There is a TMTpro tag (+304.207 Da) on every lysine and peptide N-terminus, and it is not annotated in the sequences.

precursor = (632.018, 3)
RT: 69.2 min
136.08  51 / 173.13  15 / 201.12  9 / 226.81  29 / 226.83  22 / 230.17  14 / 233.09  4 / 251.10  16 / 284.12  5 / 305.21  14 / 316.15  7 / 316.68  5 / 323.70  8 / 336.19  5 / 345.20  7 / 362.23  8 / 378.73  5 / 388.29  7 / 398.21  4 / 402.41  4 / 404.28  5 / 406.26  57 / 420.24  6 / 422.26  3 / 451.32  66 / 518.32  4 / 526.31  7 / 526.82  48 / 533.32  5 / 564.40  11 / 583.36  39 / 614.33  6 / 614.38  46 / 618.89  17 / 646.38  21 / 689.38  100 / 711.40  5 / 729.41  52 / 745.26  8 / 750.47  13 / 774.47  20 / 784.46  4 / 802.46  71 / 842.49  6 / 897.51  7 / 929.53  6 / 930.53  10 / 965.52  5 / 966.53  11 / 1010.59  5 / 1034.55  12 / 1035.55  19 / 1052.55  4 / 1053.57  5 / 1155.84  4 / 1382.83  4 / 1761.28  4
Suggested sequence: TPEGIYSIDYK (50%) or TPEGLYSIDYK (50%)
The I/L forms fit the peaks equally well.
Precursor neutral mass: 1893.032 Da
Fragment matches, taking the likeliest candidate: 689.38 [b4], 802.46 [b5], 451.32 [y1], 406.26 [b1], 729.41 [y3], 136.08 [imm Y], 614.38 [y2], 774.47 [a5], 251.10 [internal YS], 173.13 [internal SI-CO], 305.21 [intact tag], 1034.55 [b7-H2O], 201.12 [internal SI], 316.15 [internal SID], 842.49 [y4], 929.53 [y5], 965.52 [b6], 711.40 [y3-H2O], 284.12 [internal PEG], 1052.55 [b7], 784.46 [b5-H2O], 233.09 [internal YS-H2O]

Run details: Sample origin: Bdellovibrio bacteriovorus HD100. Recorded for this sample: strain: HD100 and K-12 MG1655; material: cell pellet; genotype: wild type; medium: Ca/HEPES buffer. Proteins were digested with trypsin. The mass spectrometer used for acquisition was Orbitrap Fusion Lumos.